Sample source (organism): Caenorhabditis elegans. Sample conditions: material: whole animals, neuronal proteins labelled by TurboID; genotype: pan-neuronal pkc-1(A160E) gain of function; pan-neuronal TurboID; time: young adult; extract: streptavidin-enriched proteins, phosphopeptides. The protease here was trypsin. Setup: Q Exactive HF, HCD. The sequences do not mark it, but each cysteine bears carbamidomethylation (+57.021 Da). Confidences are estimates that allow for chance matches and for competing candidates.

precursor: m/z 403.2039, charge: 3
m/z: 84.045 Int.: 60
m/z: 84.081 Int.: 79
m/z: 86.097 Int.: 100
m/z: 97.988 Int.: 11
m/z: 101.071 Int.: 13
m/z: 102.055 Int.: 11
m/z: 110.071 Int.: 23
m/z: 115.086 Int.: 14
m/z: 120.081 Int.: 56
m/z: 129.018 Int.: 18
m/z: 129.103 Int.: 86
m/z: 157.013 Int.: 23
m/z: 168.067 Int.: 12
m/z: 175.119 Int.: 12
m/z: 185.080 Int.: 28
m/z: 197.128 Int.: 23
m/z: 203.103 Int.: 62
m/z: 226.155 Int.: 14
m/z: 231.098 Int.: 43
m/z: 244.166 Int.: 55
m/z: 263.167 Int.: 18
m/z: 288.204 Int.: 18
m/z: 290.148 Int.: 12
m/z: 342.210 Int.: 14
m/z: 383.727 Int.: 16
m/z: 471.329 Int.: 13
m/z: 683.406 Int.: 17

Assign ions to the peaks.
84.045	Imm-E-H2O
84.081	Imm-K-NH3
86.097	Imm-L/I
102.055	Imm-E
129.103	y1-H2O
203.103	a2
226.155	y2-H2O
231.098	b2
244.166	y2
342.210	y6^2+
383.727	y7-H3PO4^2+
471.329	y4
683.406	y6

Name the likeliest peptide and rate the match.
TEIT[+79.9663]PDVKPK 99%

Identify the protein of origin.
Protein kinase domain-containing protein (CELE_Y105C5A.24, Q9NF64), residues 338 to 347.

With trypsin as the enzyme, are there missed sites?
Missed cleavages: none.

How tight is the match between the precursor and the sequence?
Calculated m/z: 403.2038; error: +0.1 ppm.

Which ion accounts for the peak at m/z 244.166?
Assignment for m/z 244.166: y2, i.e. the last 2 residues (PK), charge 1+.